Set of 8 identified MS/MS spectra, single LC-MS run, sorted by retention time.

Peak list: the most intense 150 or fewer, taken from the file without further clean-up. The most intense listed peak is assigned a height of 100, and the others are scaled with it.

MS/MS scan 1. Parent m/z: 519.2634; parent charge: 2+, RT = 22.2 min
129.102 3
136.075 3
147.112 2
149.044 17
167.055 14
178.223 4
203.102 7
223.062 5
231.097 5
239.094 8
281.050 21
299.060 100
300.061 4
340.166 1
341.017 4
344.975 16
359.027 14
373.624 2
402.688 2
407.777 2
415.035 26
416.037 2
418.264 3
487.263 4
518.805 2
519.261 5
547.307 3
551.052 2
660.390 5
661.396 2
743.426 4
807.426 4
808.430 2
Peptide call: TEM[Oxidation]LETGLK [0.90]
Peak annotations: 147.112 [y1] | 418.264 [y4] | 547.307 [y5] | 660.390 [y6] | 807.426 [y7] | 231.097 [b2] | 129.102 [y1-18] | 743.426 [y7-64] | 203.102 [a2] | 487.263 [p-64^2] | 519.261 [p^2] | 661.396 [y6 M+1] | 808.430 [y7 M+1]

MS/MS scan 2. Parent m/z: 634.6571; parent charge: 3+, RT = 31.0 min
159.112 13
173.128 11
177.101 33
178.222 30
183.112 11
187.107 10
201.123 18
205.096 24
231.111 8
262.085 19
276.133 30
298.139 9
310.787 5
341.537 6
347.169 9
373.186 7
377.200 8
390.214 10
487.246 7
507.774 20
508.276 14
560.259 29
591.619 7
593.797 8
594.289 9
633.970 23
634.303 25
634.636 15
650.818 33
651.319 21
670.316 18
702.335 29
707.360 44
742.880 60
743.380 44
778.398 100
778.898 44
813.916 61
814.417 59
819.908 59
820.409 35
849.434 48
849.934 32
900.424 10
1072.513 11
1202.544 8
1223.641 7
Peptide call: GFAAAAINGDINQAQRER [0.90]
Peak annotations: 507.774 [y8^2] | 593.797 [y10^2] | 650.818 [y11^2] | 707.360 [y12^2] | 742.880 [y13^2] | 778.398 [y14^2] | 813.916 [y15^2] | 849.434 [y16^2] | 205.096 [b2] | 276.133 [b3] | 347.169 [b4] | 177.101 [a2] | 508.276 [y8^2 M+1] | 651.319 [y11^2 M+1] | 743.380 [y13^2 M+1] | 778.898 [y14^2 M+1] | 814.417 [y15^2 M+1] | 849.934 [y16^2 M+1]

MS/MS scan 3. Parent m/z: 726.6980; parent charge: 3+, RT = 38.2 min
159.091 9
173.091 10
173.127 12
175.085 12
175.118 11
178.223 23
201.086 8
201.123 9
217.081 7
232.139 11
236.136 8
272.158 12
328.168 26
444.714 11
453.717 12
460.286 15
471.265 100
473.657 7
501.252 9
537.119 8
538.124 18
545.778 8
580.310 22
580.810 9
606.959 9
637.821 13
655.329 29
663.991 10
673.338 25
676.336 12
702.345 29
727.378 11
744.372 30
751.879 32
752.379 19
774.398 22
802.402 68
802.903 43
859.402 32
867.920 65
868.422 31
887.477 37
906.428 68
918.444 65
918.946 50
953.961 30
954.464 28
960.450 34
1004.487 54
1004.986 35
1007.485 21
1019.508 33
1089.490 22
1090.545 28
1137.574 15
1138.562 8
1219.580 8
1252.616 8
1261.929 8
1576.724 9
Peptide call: GITATMTVEDLNSNRDTLAR [0.99]
Peak annotations: 175.118 [y1] | 460.286 [y4] | 580.310 [y10^2] | 637.821 [y11^2] | 702.345 [y12^2] | 751.879 [y13^2] | 867.920 [y15^2] | 918.444 [y16^2] | 953.961 [y17^2] | 1004.487 [y18^2] | 272.158 [b3] | 676.336 [b7] | 859.402 [y15-17^2] | 580.810 [y10^2 M+1] | 752.379 [y13^2 M+1] | 868.422 [y15^2 M+1] | 918.946 [y16^2 M+1] | 954.464 [y17^2 M+1] | 1004.986 [y18^2 M+1]

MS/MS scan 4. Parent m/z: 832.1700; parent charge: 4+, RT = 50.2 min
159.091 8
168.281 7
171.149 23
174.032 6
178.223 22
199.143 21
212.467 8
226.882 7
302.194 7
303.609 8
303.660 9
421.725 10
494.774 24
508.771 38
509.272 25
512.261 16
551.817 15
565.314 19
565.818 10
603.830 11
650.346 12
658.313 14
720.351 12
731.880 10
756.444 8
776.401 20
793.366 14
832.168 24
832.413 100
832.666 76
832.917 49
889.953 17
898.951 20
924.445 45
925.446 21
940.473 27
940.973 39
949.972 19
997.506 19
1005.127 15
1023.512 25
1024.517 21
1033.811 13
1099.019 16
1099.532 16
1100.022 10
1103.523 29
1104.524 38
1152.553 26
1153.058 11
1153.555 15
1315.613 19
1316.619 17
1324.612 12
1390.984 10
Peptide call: AQRPGVGVGGHISTYASSATLYEVGFNHFFR [0.90]
Peak annotations: 303.660 [y4^2] | 720.351 [y5] | 924.445 [y7] | 1023.512 [y8] | 512.261 [y8^2] | 1152.553 [y9] | 1315.613 [y10] | 658.313 [y10^2] | 1099.019 [y19^2] | 508.771 [b11^2] | 565.314 [b12^2] | 776.401 [b16^2] | 898.951 [b19^2] | 650.346 [b14-18^2] | 731.880 [b15-18^2] | 889.953 [b19-18^2] | 940.473 [b20-18^2] | 997.506 [b21-17^2] | 832.168 [p^4] | 509.272 [b11^2 M+1] | 565.818 [b12^2 M+1] | 925.446 [y7 M+1] | 940.973 [b20-18^2 M+1] | 1024.517 [y8 M+1] | 1153.555 [y9 M+1] | 1316.619 [y10 M+1]

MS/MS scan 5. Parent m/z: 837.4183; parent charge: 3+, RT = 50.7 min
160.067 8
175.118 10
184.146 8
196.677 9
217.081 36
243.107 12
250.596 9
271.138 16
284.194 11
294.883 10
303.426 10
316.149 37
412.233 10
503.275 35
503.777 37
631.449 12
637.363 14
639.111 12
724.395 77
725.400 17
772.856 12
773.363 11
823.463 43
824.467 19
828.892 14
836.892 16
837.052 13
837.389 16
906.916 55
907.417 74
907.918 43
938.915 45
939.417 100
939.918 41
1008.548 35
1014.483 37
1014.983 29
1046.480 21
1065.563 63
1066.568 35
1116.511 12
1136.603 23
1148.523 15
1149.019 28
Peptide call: SEVLNSTLEDQSAAGGGAVSFTTLR [0.90]
Peak annotations: 175.118 [y1] | 637.363 [y5] | 724.395 [y6] | 823.463 [y7] | 412.233 [y7^2] | 1008.548 [y10] | 1065.563 [y11] | 1136.603 [y12] | 217.081 [b2] | 316.149 [b3] | 243.107 [int AGGG] | 725.400 [y6 M+1] | 824.467 [y7 M+1] | 1066.568 [y11 M+1]

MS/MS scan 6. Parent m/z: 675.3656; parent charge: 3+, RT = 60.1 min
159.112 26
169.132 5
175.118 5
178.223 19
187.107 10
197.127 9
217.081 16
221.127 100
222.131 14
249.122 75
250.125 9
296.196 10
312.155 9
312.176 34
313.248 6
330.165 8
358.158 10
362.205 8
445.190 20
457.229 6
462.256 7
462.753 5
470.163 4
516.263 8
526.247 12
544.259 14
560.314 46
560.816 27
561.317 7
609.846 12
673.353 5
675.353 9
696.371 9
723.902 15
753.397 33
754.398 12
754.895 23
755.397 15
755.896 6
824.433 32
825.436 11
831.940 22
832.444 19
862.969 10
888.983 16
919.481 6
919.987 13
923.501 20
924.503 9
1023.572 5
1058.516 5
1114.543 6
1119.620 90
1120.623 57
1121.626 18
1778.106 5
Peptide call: TFISELDVPVVAGGVLDHR [0.99]
Peak annotations: 175.118 [y1] | 312.176 [y2] | 696.371 [y6] | 753.397 [y7] | 824.433 [y8] | 923.501 [y9] | 462.256 [y9^2] | 1119.620 [y11] | 560.314 [y11^2] | 609.846 [y12^2] | 723.902 [y14^2] | 831.940 [y16^2] | 249.122 [b2] | 362.205 [b3] | 673.353 [b6-18] | 221.127 [a2] | 169.132 [int VP-28] | 197.127 [int VP] | 217.081 [int SE] | 296.196 [int VPV] | 312.155 [int DVP] | 330.165 [int ISE] | 358.158 [int ELD] | 445.190 [int SELD] | 457.229 [int ELDV] | 222.131 [a2 M+1] | 250.125 [b2 M+1] | 560.816 [y11^2 M+1] | 561.317 [y11^2 M+2] | 754.398 [y7 M+1] | 825.436 [y8 M+1] | 832.444 [y16^2 M+1] | 924.503 [y9 M+1] | 1120.623 [y11 M+1] | 1121.626 [y11 M+2]

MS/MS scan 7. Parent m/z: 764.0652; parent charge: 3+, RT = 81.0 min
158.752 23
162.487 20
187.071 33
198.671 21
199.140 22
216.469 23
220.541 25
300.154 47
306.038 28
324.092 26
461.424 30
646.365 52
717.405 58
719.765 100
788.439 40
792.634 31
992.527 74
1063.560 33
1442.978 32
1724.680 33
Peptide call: DALVSLGGGAATDVAGFAAATWLR [0.90]
Peak annotations: 646.365 [y5] | 717.405 [y6] | 788.439 [y7] | 992.527 [y9] | 1063.560 [y10] | 187.071 [b2] | 300.154 [b3]

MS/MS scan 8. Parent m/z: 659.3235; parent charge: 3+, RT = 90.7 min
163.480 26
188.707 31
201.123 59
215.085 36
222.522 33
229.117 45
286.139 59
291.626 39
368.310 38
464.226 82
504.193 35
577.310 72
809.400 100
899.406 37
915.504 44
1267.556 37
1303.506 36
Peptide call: DLGLDWPADALTMIGMTR [0.90]
Peak annotations: 464.226 [y4] | 577.310 [y5] | 809.400 [y7] | 229.117 [b2] | 286.139 [b3] | 201.123 [a2]

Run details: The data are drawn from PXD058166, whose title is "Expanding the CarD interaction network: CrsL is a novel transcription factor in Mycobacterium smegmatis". The sample material stems from Mycolicibacterium smegmatis. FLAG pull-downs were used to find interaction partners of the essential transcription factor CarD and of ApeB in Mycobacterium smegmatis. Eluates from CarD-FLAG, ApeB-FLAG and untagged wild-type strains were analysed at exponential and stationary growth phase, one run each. The sample: material: cells; genotype: ApeB-FLAG; treatment: anhydrotetracycline induction; dose: 10 ng/mL anhydrotetracycline; time: stationary phase (24 h); medium: Middlebrook 7H9 with 0.2% glycerol and 0.05% Tween 80; extract: anti-FLAG immunoprecipitation eluate. The proteins underwent trypsin digestion. Fragmentation: HCD; instrument: Orbitrap Fusion Lumos.